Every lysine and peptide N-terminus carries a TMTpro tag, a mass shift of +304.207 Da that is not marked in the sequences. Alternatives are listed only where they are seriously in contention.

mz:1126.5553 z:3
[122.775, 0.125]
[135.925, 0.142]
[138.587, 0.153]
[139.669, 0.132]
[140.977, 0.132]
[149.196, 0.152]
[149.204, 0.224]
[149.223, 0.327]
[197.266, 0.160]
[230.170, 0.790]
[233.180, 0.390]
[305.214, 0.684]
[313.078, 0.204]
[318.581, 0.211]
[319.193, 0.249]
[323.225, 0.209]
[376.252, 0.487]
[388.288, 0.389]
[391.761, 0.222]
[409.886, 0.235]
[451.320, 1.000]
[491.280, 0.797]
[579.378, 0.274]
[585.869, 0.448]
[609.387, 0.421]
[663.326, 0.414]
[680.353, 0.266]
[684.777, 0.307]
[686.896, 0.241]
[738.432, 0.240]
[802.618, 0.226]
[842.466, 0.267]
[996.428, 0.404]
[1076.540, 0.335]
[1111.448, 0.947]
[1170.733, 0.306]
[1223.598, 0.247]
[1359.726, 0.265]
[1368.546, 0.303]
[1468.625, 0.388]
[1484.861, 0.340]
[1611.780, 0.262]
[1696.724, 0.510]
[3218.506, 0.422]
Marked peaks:
| m/z | ion |
|---|---|
| 451.320 | y1 +K |
| 609.387 | y3 +SA |
| 738.432 | y4 +E |
| 1170.733 | y5 +K |
| 585.869 | y5++ |
| 686.896 | y7++ +SD |
| 376.252 | b1 +A |
| 491.280 | b2 +D |
| 663.326 | b4 +GD |
| 996.428 | b6 +W(diox)D |
| 1111.448 | b7 +D |
| 1368.546 | b9 +QE |
| 305.214 | cleaved tag |
Hits:
1. ADGDW(diox)DDQEVLDYFSDKESAK - high, 90%
Mods: dioxidation on W5
Calculated monoisotopic mass: 3376.6405 Da
Matched intensity: 44%
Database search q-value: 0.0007
Source protein: Bcl-2-associated transcription factor 1 (Bclaf1, Q8K019)
Taxon: Mus musculus
Measured neutral mass: 3376.644 Da

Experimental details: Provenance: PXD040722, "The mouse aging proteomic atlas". Source organism: Mus musculus. Sample conditions: strain: C57BL/6J; genotype: wild type; mixed in run: ages 6, 15, 24 and 30 months. Peptides were generated by digestion with trypsin. Source instrument: Orbitrap Fusion Lumos.